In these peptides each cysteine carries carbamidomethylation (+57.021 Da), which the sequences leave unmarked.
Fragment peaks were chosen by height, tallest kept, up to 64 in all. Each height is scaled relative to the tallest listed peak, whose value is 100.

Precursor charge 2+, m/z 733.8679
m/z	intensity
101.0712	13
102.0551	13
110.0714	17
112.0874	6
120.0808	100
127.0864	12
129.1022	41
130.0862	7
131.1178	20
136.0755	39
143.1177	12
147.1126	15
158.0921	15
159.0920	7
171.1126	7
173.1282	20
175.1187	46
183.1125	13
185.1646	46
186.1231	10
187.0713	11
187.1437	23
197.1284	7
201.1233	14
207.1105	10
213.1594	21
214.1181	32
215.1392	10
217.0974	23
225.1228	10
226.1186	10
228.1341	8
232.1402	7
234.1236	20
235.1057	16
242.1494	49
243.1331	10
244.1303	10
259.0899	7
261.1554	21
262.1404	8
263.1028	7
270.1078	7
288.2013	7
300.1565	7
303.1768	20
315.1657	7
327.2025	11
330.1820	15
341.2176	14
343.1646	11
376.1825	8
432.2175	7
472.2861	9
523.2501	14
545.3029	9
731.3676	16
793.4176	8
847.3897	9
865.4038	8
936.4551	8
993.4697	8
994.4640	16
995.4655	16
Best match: IVNFQGDAVFDNK
Posterior probability: 0.99
Elemental formula: C66H99N17O21
Bonds covered: 8 of 12
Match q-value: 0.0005
Measured neutral mass: 1465.721 Da
Order taken from the database: I1-V2, G6-V9
Annotated peaks:
101.0712: imm(Q)
120.0808: imm(F)
129.1022: y1-H2O
130.0862: y1-NH3
147.1126: y1
185.1646: a2
213.1594: b2
244.1303: y2-NH3
261.1554: y2
327.2025: b3
376.1825: y3
523.2501: y4
847.3897: y8-H2O
865.4038: y8
993.4697: y9

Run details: Digestion was done with trypsin. These are HCD spectra.